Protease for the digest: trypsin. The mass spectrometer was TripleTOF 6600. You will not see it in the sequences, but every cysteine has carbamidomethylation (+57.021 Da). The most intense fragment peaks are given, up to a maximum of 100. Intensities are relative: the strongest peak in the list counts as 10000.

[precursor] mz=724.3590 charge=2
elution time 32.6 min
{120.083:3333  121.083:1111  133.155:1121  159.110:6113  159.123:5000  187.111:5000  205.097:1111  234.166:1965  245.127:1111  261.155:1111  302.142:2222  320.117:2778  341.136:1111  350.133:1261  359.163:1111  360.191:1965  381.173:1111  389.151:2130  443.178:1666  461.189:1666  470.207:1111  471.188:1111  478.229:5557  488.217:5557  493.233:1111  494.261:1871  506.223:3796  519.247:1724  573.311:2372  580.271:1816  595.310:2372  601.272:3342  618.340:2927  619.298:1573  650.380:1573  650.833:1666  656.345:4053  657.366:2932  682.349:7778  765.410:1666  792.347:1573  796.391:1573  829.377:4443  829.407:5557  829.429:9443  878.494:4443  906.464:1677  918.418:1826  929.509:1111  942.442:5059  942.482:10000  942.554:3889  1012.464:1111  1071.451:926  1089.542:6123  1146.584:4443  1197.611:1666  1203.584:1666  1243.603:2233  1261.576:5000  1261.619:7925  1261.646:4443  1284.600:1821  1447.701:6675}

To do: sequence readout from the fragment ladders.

The precursor, m/z 724.3590 with charge state 2+, has neutral mass 1446.703 Da.

y fragments, read from the C-terminus, starting with one water and one proton (19.018):
y(n) 381.173: +362.155 = a gap (residues unknown)
y(n) 494.261: +113.088 = L/I
y(n) 595.310: +101.049 = T
y(n) 682.349: +87.039 = S
y(n) 829.407: +147.058 = F
y(n) 942.482: +113.075 = L/I
y(n) 1146.584: +204.102 = tentatively F + G, order unknown
y(n) 1261.619: +115.035 = D
The last y ion falls 186.09 short of MH+, which corresponds to tentatively W, or S + V, order unknown

We read the b series from the N-terminus, starting from a proton (1.007):
b2 187.111: +186.104 = tentatively S + V, order unknown
b4 359.163: +172.052 = tentatively D + G, order unknown
b5 506.223: +147.060 = F
b6 619.298: +113.075 = L/I

Across the two ladders, b 359.163 to the complement of y 1146.584: 57.03 = G

From these steps alone: {186.104}DGFLFSTL{362.155}. L stands for leucine or isoleucine, which have the same mass.

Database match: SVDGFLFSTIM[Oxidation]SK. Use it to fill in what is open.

SV accounts for the 186.104 gap (calc. 186.100).
M[Oxidation]SK accounts for the 362.155 gap (calc. 362.162).
Its calculated mass is 1446.706 Da, and the precursor gives 1446.703.

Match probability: 99%
Marked peaks:
- y8, 942.48
- y11, 1261.62
- y6, 682.35
- p, 1447.70
- a2, 159.11
- a5, 478.23
- b5-H2O, 488.22
- y7, 829.41
- b2, 187.11
- y8-CH4SO, 878.49
- y10, 1146.58
- b5, 506.22
- imm F, 120.08
- y6-CH4SO, 618.34
- y5, 595.31
- y11-H2O, 1243.60
- y4, 494.26
- y7-CH4SO, 765.41
- y11-CH4SO, 1197.61
- b6, 619.30
- b4, 359.16
- y3, 381.17